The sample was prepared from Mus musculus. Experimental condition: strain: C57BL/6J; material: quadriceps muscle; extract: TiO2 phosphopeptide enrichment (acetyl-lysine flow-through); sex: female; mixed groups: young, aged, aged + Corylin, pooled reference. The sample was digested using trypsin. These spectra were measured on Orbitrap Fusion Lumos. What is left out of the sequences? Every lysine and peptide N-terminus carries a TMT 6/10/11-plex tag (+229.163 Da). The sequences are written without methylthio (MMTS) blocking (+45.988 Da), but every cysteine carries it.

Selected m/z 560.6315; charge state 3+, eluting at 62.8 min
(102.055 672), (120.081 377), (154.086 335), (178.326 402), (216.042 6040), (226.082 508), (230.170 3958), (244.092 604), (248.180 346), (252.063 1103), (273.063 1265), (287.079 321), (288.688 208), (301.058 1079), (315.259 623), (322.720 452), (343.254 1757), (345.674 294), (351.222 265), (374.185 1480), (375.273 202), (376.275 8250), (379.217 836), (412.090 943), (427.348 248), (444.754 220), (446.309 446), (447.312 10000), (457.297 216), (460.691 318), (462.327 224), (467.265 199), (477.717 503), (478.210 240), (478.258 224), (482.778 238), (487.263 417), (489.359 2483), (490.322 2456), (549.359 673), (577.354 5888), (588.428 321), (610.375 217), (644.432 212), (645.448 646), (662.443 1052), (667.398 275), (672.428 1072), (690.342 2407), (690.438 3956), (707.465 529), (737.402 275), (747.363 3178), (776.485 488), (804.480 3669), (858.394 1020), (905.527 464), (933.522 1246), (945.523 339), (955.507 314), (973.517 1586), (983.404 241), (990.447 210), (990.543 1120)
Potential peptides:
  IFSLNEGY(+79.97)AK (confidence 99%)
Chemical formula: C69[13C]8H121N14[15N]2O23P; Monoisotopic mass: 1678.8737 Da; Precursor mass error: -0.6 ppm; Bonds covered: 9 of 9; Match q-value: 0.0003; Protein's organism: Mus musculus; Observed mass: 1678.873 Da; Order taken from the database: none
Peak annotations:
y2 447.312
y1 376.275
Imm-Y(ph) 216.042
b3 577.354
whole tag 230.170
b4 690.438
b5 804.480
y4 747.363
b2 490.322
y3 690.342
b1 343.254
b7-NH3 973.517
y4(2+) 374.185
internal GY(+79.97)-CO 273.063
b6 933.522
b7 990.543
internal GY(+79.97) 301.058
b4-H2O 672.428
a4 662.443
y5-H2O 858.394
a3 549.359
Imm-E 102.055
a1 315.259
internal NE 244.092
internal NE-H2O 226.082
a5 776.485
a6 905.527
Imm-F 120.081
y3(2+) 345.674
a2 462.327
y6 990.447